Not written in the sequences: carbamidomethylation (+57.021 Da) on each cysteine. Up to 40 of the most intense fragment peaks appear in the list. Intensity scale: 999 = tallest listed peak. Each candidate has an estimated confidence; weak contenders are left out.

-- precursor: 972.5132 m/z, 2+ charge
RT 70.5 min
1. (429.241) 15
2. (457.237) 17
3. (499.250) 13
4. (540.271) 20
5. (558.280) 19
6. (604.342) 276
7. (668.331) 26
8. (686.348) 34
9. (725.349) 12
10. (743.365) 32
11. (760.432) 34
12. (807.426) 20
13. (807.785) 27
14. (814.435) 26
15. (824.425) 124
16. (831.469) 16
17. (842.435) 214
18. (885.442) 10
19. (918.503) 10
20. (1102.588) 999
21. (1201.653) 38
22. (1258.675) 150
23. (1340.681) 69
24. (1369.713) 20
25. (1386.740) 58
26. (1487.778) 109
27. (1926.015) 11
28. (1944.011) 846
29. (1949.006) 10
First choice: AGSGALTQGVPSSAGVPAAFAK (prob. 0.90)
Mods: none; Calculated mass: 1943.0112 Da; Error: +0.3 ppm; Bonds covered: 9 of 21; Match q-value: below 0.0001; Protein: Glutamate-1-semialdehyde 2,1-aminomutase (hemL, Q3K6C0); Residues: 153-174; Precursor neutral mass: 1943.012 Da
What each peak is: 604.342 [y6]; 760.432 [y8]; 831.469 [y9]; 918.503 [y10]; 1102.588 [y12]; 1201.653 [y13]; 1258.675 [y14]; 1386.740 [y15]; 1487.778 [y16]; 457.237 [b6]; 558.280 [b7]; 686.348 [b8]; 743.365 [b9]; 842.435 [b10]; 1340.681 [b16]; 814.435 [y9-17]; 1369.713 [y15-17]; 540.271 [b7-18]; 668.331 [b8-18]; 725.349 [b9-18]; 824.425 [b10-18]; 429.241 [a6]; 1944.011 [parent]; 499.250 [internal PSSAGV]

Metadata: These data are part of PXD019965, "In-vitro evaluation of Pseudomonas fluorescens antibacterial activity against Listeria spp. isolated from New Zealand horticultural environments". The sample was obtained from Pseudomonas fluorescens. Pseudomonas fluorescens isolates from an apple packhouse that inhibit Listeria on solid media were profiled by whole-cell lysate proteomics to compare secretion system proteins, especially the type VI secretion system, among strains. Four strains were analysed. The sample: material: cells; medium: BHI broth; time: 24 h growth; extract: whole-cell lysate, tryptic digest. The sample was digested using trypsin. For these measurements the instrument was TripleTOF 6600.